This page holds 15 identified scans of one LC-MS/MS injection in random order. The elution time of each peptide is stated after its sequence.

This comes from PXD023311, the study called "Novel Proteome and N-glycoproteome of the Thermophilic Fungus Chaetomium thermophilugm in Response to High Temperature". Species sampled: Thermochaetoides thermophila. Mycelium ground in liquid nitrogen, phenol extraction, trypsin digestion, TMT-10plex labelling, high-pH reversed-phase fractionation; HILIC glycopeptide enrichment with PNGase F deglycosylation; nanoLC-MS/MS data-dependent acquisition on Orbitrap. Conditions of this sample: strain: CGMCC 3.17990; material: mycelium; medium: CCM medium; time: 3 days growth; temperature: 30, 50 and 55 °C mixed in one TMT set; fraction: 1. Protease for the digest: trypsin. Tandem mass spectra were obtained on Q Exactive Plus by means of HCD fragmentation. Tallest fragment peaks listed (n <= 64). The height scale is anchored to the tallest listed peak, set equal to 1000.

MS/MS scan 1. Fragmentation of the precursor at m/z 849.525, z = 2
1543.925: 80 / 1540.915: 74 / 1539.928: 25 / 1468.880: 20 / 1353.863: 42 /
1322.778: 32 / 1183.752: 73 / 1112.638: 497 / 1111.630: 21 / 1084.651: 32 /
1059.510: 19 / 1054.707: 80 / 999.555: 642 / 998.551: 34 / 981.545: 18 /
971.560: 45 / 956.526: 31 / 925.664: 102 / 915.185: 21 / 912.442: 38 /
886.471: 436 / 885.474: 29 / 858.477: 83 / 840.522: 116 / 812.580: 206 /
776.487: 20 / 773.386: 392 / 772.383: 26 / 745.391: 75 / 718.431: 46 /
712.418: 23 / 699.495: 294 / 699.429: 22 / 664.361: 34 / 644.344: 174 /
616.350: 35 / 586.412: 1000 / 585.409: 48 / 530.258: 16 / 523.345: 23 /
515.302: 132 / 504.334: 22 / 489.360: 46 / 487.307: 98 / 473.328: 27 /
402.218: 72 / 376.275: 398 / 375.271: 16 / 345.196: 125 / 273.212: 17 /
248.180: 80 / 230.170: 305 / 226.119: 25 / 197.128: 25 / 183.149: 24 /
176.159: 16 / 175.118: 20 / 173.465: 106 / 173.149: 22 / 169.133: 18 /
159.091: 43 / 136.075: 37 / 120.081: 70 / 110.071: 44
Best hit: (+229.16)-DGIEEILLPLK(+229.16)
Assignment confidence: firm
Ions assigned: y1 at 376.275, y2 at 489.360, y3 at 586.412, y4 at 699.495, y5 at 812.580, y6 at 925.664, y7 at 1054.707, y8 at 1183.752, y10 at 1353.863, b1 at 345.196, b2 at 402.218, b3 at 515.302, b4 at 644.344, b5 at 773.386, b6 at 886.471, b7 at 999.555, b8 at 1112.638, b10 at 1322.778, b7-18 at 981.545, a3 at 487.307, a4 at 616.350, a5 at 745.391, a6 at 858.477, a7 at 971.560, a8 at 1084.651, parent-18^2+ at 840.522, tag ion at 230.170
Retention time: 33.8 min

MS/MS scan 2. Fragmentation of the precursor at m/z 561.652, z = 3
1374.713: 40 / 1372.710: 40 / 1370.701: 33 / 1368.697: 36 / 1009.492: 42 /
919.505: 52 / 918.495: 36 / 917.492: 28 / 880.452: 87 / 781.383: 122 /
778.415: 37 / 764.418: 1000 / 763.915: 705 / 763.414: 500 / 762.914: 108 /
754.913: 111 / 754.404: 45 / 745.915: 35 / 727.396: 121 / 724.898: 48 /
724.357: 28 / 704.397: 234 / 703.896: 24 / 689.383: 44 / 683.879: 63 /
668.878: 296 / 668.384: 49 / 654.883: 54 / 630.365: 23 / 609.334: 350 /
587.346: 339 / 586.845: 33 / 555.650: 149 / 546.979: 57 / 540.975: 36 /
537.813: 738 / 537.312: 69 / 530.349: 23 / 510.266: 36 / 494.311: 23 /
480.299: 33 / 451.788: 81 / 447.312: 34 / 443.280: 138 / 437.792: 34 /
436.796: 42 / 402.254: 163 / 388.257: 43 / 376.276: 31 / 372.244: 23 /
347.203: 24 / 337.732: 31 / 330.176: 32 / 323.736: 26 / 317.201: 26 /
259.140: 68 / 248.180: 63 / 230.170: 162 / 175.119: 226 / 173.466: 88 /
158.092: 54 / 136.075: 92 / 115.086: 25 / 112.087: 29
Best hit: (+229.16)-SK(+229.16)EVGDVYATR
Assignment confidence: firm
Ions assigned: y1 at 175.119, y3 at 347.203, y4 at 510.266, y5 at 609.334, y6 at 724.357, y7 at 781.383, y8 at 880.452, y9 at 1009.492, y10^2+ at 683.879, b1 at 317.201, b2^2+ at 337.732, b3^2+ at 402.254, b4^2+ at 451.788, b5^2+ at 480.299, b6^2+ at 537.813, b7^2+ at 587.346, b8^2+ at 668.878, b9^2+ at 704.397, b10^2+ at 754.913, y1-17 at 158.092, y2-17 at 259.140, y3-17 at 330.176, b10-18^2+ at 745.915, parent-18^3+ at 555.650, immonium R-17 at 112.087, immonium Y at 136.075, tag ion at 230.170
Retention time: 12.5 min

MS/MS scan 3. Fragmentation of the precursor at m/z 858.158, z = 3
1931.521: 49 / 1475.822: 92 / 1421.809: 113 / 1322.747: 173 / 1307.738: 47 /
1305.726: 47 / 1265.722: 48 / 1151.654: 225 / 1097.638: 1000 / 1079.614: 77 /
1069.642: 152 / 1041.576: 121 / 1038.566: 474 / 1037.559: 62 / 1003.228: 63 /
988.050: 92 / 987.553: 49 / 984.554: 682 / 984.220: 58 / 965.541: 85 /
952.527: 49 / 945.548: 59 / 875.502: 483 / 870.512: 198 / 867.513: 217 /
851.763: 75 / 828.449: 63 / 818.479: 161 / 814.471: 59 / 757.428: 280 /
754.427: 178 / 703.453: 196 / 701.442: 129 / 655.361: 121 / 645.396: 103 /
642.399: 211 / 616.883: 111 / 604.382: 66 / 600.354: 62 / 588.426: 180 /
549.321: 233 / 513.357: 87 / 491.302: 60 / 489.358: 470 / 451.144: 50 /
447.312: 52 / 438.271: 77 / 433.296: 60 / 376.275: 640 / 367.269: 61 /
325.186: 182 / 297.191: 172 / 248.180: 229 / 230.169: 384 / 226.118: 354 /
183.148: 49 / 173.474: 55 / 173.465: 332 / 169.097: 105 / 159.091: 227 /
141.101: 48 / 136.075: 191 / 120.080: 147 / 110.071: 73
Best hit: (+229.16)-GILEDLNLPAGVIYGDDVLK(+229.16)
Assignment confidence: firm
Ions assigned: y1 at 376.275, y2 at 489.358, y3 at 588.426, y4 at 703.453, y5 at 818.479, y6 at 875.502, y7 at 1038.566, y8 at 1151.654, y10 at 1307.738, y12 at 1475.822, b3 at 513.357, b4 at 642.399, b5 at 757.428, b6 at 870.512, b7 at 984.554, b8 at 1097.638, b10 at 1265.722, b11 at 1322.747, b12 at 1421.809, b11-17 at 1305.726, a8 at 1069.642, int PA-28 at 141.101, int PA at 169.097, int PAG at 226.118, int NLP at 325.186, int LNLP at 438.271, int YGDD at 451.144, immonium Y at 136.075, tag ion at 230.169
Retention time: 34.3 min

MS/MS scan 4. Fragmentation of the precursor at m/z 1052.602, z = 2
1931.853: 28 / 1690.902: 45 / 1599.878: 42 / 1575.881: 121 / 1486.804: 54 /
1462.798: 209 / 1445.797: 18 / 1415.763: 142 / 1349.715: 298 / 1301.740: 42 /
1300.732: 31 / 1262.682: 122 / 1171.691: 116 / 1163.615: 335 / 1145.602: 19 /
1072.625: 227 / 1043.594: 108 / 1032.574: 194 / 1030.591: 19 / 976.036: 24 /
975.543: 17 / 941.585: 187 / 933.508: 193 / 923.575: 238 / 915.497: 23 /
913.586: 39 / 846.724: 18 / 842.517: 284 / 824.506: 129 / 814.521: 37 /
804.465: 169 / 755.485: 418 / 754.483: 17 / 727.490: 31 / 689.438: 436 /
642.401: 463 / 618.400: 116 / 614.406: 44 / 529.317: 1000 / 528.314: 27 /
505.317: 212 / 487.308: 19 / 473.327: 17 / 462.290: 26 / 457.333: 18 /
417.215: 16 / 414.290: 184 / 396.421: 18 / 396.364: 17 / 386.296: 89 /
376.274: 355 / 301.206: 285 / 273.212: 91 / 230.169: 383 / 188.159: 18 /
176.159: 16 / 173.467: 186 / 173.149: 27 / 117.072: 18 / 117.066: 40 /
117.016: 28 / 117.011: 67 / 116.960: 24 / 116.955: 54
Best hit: (+229.16)-AIDILSVMVEDALEK(+229.16)
Assignment confidence: firm
Ions assigned: y1 at 376.274, y2 at 505.317, y3 at 618.400, y4 at 689.438, y5 at 804.465, y6 at 933.508, y7 at 1032.574, y8 at 1163.615, y9 at 1262.682, y10 at 1349.715, y11 at 1462.798, y12 at 1575.881, y13 at 1690.902, b1 at 301.206, b2 at 414.290, b3 at 529.317, b4 at 642.401, b5 at 755.485, b6 at 842.517, b7 at 941.585, b8 at 1072.625, b9 at 1171.691, b10 at 1300.732, b11 at 1415.763, b12 at 1486.804, b13 at 1599.878, y2-18 at 487.308, y6-18 at 915.497, y8-18 at 1145.602, b6-18 at 824.506, b7-18 at 923.575, a1 at 273.212, a2 at 386.296, a4 at 614.406, a5 at 727.490, a6 at 814.521, a7 at 913.586, parent-18^2+ at 1043.594, int SVMV at 417.215, tag ion at 230.169, b10 13C at 1301.740
Retention time: 38.5 min

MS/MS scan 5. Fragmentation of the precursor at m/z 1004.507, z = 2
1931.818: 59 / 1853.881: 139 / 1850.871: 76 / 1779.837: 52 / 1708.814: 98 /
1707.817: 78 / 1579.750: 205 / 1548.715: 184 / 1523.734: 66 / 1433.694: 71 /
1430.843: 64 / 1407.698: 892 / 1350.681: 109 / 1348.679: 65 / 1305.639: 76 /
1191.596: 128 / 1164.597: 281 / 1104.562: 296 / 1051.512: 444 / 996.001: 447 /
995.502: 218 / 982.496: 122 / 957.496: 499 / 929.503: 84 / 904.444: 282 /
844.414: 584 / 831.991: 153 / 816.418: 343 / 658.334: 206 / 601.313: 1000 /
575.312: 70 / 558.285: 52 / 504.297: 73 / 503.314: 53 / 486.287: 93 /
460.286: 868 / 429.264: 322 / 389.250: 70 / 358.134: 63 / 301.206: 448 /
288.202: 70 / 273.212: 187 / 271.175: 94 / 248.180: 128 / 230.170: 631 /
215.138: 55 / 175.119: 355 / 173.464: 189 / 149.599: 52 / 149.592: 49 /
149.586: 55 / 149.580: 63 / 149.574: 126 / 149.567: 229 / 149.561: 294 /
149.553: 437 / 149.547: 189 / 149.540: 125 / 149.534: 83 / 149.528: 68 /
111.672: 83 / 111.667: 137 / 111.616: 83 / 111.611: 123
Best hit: (+229.16)-AQGDGWIFSGGQDATIR
Assignment confidence: firm
Ions assigned: y1 at 175.119, y2 at 288.202, y3 at 389.250, y4 at 460.286, y5 at 575.312, y9 at 904.444, y10 at 1051.512, y11 at 1164.597, y12 at 1350.681, y13 at 1407.698, y15 at 1579.750, y16 at 1707.817, b1 at 301.206, b2 at 429.264, b3 at 486.287, b4 at 601.313, b5 at 658.334, b6 at 844.414, b7 at 957.496, b8 at 1104.562, b9 at 1191.596, b11 at 1305.639, b12 at 1433.694, b13 at 1548.715, y2-17 at 271.175, y5-17 at 558.285, a1 at 273.212, a6 at 816.418, a7 at 929.503, parent-18^2+ at 995.502, int TI at 215.138, int QGDG at 358.134, tag ion at 230.170, parent-18^2+ 13C at 996.001, y16 13C at 1708.814
Retention time: 26.5 min

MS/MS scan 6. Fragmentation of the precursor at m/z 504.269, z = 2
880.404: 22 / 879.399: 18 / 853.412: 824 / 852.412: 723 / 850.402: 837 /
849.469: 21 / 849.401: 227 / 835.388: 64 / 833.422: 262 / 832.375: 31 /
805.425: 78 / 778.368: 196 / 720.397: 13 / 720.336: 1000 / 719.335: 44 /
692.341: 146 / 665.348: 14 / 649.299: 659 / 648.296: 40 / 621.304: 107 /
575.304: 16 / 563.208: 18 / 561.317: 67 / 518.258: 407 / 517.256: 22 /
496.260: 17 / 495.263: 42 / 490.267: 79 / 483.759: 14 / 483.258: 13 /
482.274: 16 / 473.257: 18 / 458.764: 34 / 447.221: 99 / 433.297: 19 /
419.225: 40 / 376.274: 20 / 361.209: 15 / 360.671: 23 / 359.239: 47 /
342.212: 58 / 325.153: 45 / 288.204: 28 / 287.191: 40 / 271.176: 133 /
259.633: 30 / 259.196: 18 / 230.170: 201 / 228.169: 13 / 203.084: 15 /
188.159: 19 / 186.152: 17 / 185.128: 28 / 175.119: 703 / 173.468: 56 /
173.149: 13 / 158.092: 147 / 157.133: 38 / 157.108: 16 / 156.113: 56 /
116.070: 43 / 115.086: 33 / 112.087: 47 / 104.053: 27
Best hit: (+229.16)-GC(+57.02)AMALR
Assignment confidence: firm
Ions assigned: y1 at 175.119, y2 at 288.204, y3 at 359.239, y5 at 561.317, b1 at 287.191, b2 at 447.221, b3 at 518.258, b4 at 649.299, b5 at 720.336, b6 at 833.422, y1-18 at 157.108, y1-17 at 158.092, y2-17 at 271.176, y3-17 at 342.212, y4-17 at 473.257, a1 at 259.196, a2 at 419.225, a3 at 490.267, a4 at 621.304, a5 at 692.341, a6 at 805.425, parent-18^2+ at 495.263, int AL-28 at 157.133, int AL at 185.128, int AM at 203.084, immonium M at 104.053, immonium R-17 at 112.087, tag ion at 230.170
Retention time: 12.9 min

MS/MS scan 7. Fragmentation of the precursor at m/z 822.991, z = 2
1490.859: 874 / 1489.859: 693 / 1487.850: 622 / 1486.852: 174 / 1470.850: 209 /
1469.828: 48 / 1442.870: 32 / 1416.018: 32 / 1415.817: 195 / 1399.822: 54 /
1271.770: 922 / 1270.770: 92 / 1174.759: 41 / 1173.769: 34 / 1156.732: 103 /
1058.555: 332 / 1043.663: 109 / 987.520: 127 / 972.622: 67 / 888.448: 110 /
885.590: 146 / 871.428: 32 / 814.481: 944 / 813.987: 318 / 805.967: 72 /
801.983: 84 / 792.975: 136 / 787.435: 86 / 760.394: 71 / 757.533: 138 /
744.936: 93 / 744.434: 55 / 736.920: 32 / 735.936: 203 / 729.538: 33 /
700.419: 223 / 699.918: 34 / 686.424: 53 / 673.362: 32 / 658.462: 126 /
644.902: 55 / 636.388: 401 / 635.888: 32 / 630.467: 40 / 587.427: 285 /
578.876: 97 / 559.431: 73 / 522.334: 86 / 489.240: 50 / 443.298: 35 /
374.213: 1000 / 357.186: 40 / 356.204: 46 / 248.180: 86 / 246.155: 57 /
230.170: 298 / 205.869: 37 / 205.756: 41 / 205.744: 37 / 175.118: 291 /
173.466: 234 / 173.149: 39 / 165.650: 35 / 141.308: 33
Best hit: (+229.16)-K(+229.16)AVQSALDQAR
Assignment confidence: firm
Ions assigned: y1 at 175.118, y2 at 246.155, y3 at 374.213, y4 at 489.240, y6 at 673.362, y7 at 760.394, y8 at 888.448, y9 at 987.520, y10 at 1058.555, b1 at 587.427, b2 at 658.462, b3 at 757.533, b4 at 885.590, b5 at 972.622, b6 at 1043.663, b6^2+ at 522.334, b7 at 1156.732, b7^2+ at 578.876, b8 at 1271.770, b8^2+ at 636.388, b9 at 1399.822, b9^2+ at 700.419, b10^2+ at 735.936, y3-18 at 356.204, y3-17 at 357.186, y8-17 at 871.428, a1 at 559.431, a2 at 630.467, a3 at 729.538, parent-18^2+ at 813.987, parent-17^2+ at 814.481, tag ion at 230.170
Retention time: 13.6 min

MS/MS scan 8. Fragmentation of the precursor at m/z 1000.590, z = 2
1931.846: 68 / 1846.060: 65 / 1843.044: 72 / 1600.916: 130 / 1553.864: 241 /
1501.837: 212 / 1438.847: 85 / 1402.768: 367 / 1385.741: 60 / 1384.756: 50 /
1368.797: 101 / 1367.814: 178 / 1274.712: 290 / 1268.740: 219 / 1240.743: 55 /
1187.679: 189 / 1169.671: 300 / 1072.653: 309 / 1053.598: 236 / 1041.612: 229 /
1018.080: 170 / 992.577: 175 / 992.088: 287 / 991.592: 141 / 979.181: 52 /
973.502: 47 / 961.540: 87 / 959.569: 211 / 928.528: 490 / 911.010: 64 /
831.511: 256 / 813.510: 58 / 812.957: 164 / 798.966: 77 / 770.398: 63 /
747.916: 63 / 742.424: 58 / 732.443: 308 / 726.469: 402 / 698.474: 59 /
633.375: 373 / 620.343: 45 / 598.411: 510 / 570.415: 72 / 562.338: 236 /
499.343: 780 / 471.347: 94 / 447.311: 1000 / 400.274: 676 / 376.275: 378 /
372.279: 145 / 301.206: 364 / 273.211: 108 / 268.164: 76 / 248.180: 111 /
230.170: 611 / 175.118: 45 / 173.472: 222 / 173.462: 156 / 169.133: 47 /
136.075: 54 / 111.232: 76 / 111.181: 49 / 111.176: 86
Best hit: (+229.16)-AVVVQSDLQVVADAK(+229.16)
Assignment confidence: firm
Ions assigned: y1 at 376.275, y2 at 447.311, y3 at 562.338, y4 at 633.375, y5 at 732.443, y6 at 831.511, y7 at 959.569, y8 at 1072.653, y9 at 1187.679, y10 at 1274.712, y11 at 1402.768, y12 at 1501.837, y13 at 1600.916, b1 at 301.206, b2 at 400.274, b3 at 499.343, b4 at 598.411, b5 at 726.469, b7 at 928.528, b8 at 1041.612, b9 at 1169.671, b10 at 1268.740, b11 at 1367.814, b12 at 1438.847, b13 at 1553.864, y11-18 at 1384.756, y11-17 at 1385.741, y12-18^2+ at 742.424, a1 at 273.211, a2 at 372.279, a3 at 471.347, a4 at 570.415, a5 at 698.474, a10 at 1240.743, parent-18^2+ at 991.592, tag ion at 230.170, parent-18^2+ 13C at 992.088
Retention time: 26.4 min

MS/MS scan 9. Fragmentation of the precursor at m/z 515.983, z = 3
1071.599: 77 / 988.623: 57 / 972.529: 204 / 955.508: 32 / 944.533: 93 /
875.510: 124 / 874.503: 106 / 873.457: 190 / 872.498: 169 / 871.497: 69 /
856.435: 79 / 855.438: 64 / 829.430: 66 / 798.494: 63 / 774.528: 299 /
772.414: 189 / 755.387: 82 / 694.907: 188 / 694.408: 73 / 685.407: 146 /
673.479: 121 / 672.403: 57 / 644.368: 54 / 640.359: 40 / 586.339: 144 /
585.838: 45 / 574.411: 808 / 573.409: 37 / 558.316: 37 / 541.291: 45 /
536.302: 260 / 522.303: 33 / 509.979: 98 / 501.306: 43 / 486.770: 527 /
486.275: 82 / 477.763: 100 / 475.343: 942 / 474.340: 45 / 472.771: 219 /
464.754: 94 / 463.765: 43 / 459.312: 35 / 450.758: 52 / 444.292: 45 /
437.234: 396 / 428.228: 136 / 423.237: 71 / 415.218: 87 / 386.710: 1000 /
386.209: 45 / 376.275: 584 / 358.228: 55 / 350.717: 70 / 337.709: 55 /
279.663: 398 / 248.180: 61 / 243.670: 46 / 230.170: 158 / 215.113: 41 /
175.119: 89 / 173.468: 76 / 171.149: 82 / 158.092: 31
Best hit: (+229.16)-RGDVDTVVVK(+229.16)
Assignment confidence: firm
Ions assigned: y1 at 376.275, y2 at 475.343, y3 at 574.411, y4 at 673.479, y5 at 774.528, y7 at 988.623, b3 at 558.316, b3^2+ at 279.663, b5 at 772.414, b5^2+ at 386.710, b6 at 873.457, b6^2+ at 437.234, b7 at 972.529, b7^2+ at 486.770, b8 at 1071.599, b8^2+ at 536.302, b9^2+ at 585.838, b3-17 at 541.291, b4-17 at 640.359, b5-17 at 755.387, b6-17 at 856.435, b6-18^2+ at 428.228, b7-17 at 955.508, b7-18^2+ at 477.763, a7 at 944.533, parent-18^3+ at 509.979, int VDTV at 415.218, tag ion at 230.170
Probably co-isolated: (+229.16)-QVEVIGR (2+), giving y1 at 175.119, y4 at 444.292, b3 at 586.339, y6 at 672.403, b4 at 685.407, b5 at 798.494
Retention time: 13.4 min

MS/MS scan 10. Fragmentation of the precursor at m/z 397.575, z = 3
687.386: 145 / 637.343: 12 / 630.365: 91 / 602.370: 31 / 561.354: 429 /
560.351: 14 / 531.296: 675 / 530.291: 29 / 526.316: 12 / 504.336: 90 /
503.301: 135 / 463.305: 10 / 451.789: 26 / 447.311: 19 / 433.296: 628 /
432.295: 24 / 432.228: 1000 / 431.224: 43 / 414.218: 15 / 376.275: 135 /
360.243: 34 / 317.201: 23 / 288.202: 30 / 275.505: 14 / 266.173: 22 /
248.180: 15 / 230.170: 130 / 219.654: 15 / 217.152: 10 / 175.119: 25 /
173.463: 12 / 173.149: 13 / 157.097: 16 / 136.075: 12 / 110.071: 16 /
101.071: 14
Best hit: (+229.16)-SDVVGAGK(+229.16)
Assignment confidence: firm
Ions assigned: y1 at 376.275, y2 at 433.296, y2^2+ at 217.152, y3 at 504.336, y4 at 561.354, b1 at 317.201, b2 at 432.228, b3 at 531.296, b4 at 630.365, b5 at 687.386, b2-18 at 414.218, a3 at 503.301, a4 at 602.370, int VG at 157.097, tag ion at 230.170
Retention time: 12.2 min

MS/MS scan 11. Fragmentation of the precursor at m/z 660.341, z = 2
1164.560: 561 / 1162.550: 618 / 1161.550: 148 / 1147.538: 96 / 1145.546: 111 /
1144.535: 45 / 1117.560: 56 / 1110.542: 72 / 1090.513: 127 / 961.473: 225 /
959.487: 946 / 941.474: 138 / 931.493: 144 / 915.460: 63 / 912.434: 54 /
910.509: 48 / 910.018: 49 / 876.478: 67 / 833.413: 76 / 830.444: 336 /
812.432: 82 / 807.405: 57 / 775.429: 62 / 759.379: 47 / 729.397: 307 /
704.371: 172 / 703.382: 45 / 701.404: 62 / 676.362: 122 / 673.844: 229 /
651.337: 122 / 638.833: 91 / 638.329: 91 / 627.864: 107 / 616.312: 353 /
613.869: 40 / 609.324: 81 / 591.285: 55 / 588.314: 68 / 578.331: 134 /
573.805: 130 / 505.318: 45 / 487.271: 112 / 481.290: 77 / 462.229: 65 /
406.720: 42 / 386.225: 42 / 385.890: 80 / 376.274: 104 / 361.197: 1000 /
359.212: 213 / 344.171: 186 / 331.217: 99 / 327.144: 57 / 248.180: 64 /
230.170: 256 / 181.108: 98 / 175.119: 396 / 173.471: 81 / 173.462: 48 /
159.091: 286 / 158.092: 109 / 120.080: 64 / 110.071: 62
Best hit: (+229.16)-EQELTEWR
Assignment confidence: firm
Ions assigned: y1 at 175.119, y2 at 361.197, y4 at 591.285, y5 at 704.371, y6 at 833.413, y7 at 961.473, b1 at 359.212, b2 at 487.271, b3 at 616.312, b4 at 729.397, b5 at 830.444, b6 at 959.487, y1-17 at 158.092, y2-17 at 344.171, b5-18 at 812.432, b6-18 at 941.474, a1 at 331.217, a3 at 588.314, a4 at 701.404, a6 at 931.493, parent-18^2+ at 651.337, immonium W at 159.091, tag ion at 230.170
Retention time: 19.7 min

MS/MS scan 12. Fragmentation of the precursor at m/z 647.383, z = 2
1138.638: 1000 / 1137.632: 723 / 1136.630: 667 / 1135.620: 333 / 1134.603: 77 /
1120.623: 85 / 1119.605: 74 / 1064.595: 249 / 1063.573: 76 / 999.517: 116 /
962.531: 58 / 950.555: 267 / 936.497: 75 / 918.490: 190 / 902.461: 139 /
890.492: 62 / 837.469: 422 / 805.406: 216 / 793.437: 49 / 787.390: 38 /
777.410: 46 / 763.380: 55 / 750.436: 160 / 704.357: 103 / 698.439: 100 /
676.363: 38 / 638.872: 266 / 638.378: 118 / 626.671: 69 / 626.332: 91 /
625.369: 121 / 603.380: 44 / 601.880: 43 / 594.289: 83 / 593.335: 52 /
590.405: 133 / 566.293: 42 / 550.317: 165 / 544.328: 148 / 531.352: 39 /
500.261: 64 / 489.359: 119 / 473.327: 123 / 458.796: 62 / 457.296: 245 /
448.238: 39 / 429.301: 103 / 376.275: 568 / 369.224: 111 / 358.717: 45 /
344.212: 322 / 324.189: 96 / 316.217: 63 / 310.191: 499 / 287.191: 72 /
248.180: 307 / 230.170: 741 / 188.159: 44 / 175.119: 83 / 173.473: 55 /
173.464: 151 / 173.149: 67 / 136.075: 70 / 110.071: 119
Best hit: (+229.16)-NLSC(+57.02)TIK(+229.16)
Assignment confidence: firm
Ions assigned: y1 at 376.275, y2 at 489.359, y3 at 590.405, y4 at 750.436, y5 at 837.469, y6 at 950.555, b1 at 344.212, b2 at 457.296, b3 at 544.328, b4 at 704.357, b5 at 805.406, b6 at 918.490, b5-18 at 787.390, a1 at 316.217, a2 at 429.301, a4 at 676.363, a5 at 777.410, a6 at 890.492, parent-18^2+ at 638.378, parent-17^2+ at 638.872, tag ion at 230.170
Retention time: 16.3 min

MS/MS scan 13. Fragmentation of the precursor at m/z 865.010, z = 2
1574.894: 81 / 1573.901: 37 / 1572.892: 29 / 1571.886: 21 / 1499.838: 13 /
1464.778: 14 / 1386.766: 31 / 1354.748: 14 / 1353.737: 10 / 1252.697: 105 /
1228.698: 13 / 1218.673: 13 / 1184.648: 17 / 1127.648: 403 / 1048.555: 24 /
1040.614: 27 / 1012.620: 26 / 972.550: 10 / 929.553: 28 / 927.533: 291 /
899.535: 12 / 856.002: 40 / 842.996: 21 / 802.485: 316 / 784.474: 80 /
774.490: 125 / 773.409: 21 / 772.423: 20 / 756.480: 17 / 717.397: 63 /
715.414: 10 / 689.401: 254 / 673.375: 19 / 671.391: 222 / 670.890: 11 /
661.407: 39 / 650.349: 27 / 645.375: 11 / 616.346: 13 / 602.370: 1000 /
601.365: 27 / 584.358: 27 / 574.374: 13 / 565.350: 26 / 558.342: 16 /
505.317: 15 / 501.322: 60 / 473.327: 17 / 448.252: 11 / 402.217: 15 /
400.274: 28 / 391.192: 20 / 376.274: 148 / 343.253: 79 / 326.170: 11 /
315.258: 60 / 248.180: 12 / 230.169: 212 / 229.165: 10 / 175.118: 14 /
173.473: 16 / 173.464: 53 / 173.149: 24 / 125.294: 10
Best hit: (+229.16)-IGTTSIPIDPEK(+229.16)
Assignment confidence: firm
Ions assigned: y1 at 376.274, y2 at 505.317, y4 at 717.397, y6 at 927.533, y7 at 1040.614, y9 at 1228.698, y11 at 1386.766, b1 at 343.253, b2 at 400.274, b3 at 501.322, b4 at 602.370, b5 at 689.401, b6 at 802.485, b7 at 899.535, b8 at 1012.620, b9 at 1127.648, b11 at 1353.737, b4-18 at 584.358, b5-18 at 671.391, b6-18 at 784.474, a1 at 315.258, a3 at 473.327, a4 at 574.374, a5 at 661.407, a6 at 774.490, parent-18^2+ at 856.002, int PID at 326.170, tag ion at 230.169, b11 13C at 1354.748
Retention time: 23.4 min

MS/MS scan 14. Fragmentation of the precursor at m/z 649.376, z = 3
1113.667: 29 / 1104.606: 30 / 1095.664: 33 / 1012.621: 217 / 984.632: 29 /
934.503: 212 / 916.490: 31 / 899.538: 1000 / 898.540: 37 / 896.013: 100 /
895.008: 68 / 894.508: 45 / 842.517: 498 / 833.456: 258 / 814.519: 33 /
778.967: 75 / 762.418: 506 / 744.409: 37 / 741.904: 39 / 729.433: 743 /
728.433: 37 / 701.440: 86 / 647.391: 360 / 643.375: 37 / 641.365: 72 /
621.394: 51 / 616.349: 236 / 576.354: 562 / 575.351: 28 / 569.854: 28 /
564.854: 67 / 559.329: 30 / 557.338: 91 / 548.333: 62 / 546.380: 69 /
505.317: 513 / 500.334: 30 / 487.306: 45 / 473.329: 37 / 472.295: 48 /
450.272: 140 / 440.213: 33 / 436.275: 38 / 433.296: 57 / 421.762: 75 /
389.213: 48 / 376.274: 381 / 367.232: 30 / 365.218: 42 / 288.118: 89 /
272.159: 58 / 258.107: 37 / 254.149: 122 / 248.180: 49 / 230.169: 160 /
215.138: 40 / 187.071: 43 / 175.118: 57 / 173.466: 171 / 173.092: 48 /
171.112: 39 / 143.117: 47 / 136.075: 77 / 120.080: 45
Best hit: (+229.16)-ELSGLLGLTADAAEK(+229.16)
Assignment confidence: firm
Ions assigned: y1 at 376.274, y2 at 505.317, y3 at 576.354, y4 at 647.391, y5 at 762.418, y6 at 833.456, y7 at 934.503, y9 at 1104.606, b2 at 472.295, b3 at 559.329, b4 at 616.349, b5 at 729.433, b6 at 842.517, b7 at 899.538, b8 at 1012.621, b9 at 1113.667, y2-18 at 487.306, y5-18 at 744.409, y7-18 at 916.490, b9-18 at 1095.664, a5 at 701.440, a6 at 814.519, a8 at 984.632, parent-18^3+ at 643.375, int GL-28 at 143.117, int GL at 171.112, int TA at 173.092, int AD at 187.071, int LT at 215.138, int GLT-18 at 254.149, int ADA at 258.107, int GLT at 272.159, int TAD at 288.118, tag ion at 230.169
Retention time: 32.8 min

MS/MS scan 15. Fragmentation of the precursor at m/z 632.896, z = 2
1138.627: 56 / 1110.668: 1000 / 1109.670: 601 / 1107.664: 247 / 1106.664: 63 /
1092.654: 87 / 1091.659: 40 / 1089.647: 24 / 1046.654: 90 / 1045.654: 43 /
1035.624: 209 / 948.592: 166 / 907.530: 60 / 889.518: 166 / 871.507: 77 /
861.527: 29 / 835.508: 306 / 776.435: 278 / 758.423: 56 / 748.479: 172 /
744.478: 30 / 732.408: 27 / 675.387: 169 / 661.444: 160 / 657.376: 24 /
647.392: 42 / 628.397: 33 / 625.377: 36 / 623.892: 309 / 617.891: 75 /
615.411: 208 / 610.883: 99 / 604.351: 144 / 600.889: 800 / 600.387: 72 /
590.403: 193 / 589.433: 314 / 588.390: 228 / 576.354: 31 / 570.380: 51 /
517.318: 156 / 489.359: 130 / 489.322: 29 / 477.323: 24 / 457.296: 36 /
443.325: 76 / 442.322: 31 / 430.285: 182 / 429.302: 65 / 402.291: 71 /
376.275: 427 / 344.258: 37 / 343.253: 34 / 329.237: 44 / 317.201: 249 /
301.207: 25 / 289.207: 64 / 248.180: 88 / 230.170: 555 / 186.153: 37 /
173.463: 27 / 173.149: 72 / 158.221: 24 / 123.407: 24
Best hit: (+229.16)-SLSSATIK(+229.16)
Assignment confidence: firm
Ions assigned: y1 at 376.275, y2 at 489.359, y3 at 590.403, y4 at 661.444, y5 at 748.479, y6 at 835.508, y7 at 948.592, b1 at 317.201, b2 at 430.285, b3 at 517.318, b4 at 604.351, b5 at 675.387, b6 at 776.435, b7 at 889.518, b5-18 at 657.376, b6-18 at 758.423, b7-18 at 871.507, a1 at 289.207, a2 at 402.291, a3 at 489.322, a4 at 576.354, a5 at 647.392, a7 at 861.527, parent-18^2+ at 623.892, tag ion at 230.170
Retention time: 16.3 min